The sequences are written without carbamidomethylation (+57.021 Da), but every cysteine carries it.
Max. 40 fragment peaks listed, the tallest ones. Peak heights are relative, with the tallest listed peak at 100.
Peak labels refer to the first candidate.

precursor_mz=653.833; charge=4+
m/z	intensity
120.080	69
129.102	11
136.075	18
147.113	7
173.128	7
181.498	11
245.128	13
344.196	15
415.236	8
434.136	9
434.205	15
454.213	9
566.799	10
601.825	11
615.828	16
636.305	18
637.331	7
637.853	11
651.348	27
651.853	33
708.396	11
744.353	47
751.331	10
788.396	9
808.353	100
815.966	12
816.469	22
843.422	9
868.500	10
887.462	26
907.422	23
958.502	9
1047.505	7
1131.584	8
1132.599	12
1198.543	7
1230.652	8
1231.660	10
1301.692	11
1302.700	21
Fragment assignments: 120.080 imm F, 129.102 a2, 136.075 imm Y, 147.113 y1, 245.128 int PF, 344.196 int VPF, 415.236 int PFVA, 434.136 int GDNM[Oxidation], 434.205 b4, 454.213 y8^2, 615.828 b11^2, 636.305 y5, 651.348 b12^2, 651.853 b12^2 M+1, 744.353 y7-CH4SO, 751.331 y6, 788.396 b7, 808.353 y7, 843.422 y8-CH4SO, 887.462 b8, 907.422 y8, 1047.505 y10-CH4SO, 1131.584 b10, 1198.543 y11, 1230.652 b11, 1231.660 b11 M+1, 1301.692 b12
Hits:
1. VGYNPEKVPFVAISGFVGDNM[Oxidation]VEK (99%)
Modified residues: oxidation on M21; Chemical formula: C119H182N28O36S; Calculated mass: 2611.2992 Da; Cleavages seen: 12 of 23; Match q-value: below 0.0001; Source protein: Elongation factor 1-alpha (TGME49_286420, A0A125YKL3); Position in protein: 179-202; Stretches of unproven order: V1-N4, P5-K7, P9-F10, S14-F16, N20-E23

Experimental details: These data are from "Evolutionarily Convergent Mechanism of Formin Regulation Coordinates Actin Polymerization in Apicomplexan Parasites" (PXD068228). The analysed material came from Toxoplasma gondii ME49. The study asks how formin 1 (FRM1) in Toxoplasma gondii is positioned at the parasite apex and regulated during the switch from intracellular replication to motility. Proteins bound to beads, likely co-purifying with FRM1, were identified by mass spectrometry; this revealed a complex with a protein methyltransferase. Conditions of this sample: strain: ME49; extract: in-gel tryptic digest. Proteins were cut into peptides with trypsin. The mass spectrometer was Orbitrap Eclipse.